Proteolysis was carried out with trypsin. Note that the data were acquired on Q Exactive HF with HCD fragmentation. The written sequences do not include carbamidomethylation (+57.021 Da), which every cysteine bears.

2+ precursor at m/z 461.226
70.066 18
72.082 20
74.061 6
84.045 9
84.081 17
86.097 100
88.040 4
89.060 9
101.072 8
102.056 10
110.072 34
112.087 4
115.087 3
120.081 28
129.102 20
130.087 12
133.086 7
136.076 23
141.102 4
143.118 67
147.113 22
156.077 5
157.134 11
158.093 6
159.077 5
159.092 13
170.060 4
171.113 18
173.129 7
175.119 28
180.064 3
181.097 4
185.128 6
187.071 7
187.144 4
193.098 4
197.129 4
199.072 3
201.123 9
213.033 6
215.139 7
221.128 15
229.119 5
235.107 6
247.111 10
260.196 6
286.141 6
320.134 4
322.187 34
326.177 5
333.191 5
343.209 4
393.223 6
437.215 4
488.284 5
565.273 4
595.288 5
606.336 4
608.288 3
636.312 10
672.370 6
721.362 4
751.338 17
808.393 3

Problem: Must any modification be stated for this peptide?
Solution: No, none to report.

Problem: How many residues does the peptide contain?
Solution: Residues: 8.

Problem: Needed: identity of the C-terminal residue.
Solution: R = arginine.

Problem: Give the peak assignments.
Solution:
| m/z | ion |
|---|---|
| 175.119 | y1 +R |
| 322.187 | y2 +F |
| 437.215 | y3 +D |
| 565.273 | y4 +Q |
| 636.312 | y5 +A |
| 751.338 | y6 +D |
| 171.113 | b2 +GL |
| 286.141 | b3 +D |
| 158.093 | y1-NH3 |
| 143.118 | a2 |
| 159.077 | internal DA-CO |
| 187.071 | internal DA |
| 201.123 | internal LD-CO |
| 229.119 | internal LD |
| 84.045 | Q-NH3 immonium |
| 86.097 | L/I immonium |
| 88.040 | D immonium |
| 101.072 | Q immonium |
| 112.087 | R-NH3 immonium |
| 120.081 | F immonium |

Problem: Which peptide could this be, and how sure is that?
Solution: GLDAQDFR
Certainty: near certain

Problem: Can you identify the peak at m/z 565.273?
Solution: m/z 565.273 represents y4, namely the last 4 residues (QDFR), charge 1+.

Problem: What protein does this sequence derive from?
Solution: RUN domain-containing protein (cup-14, K8ESM7, Caenorhabditis elegans), residues 709 to 716.

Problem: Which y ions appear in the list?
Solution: y1, y2, y3, y4, y5 and y6.

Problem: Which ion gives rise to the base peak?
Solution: The ion observed at m/z 86.097 is L/I immonium. It represents the immonium ion of leucine or isoleucine.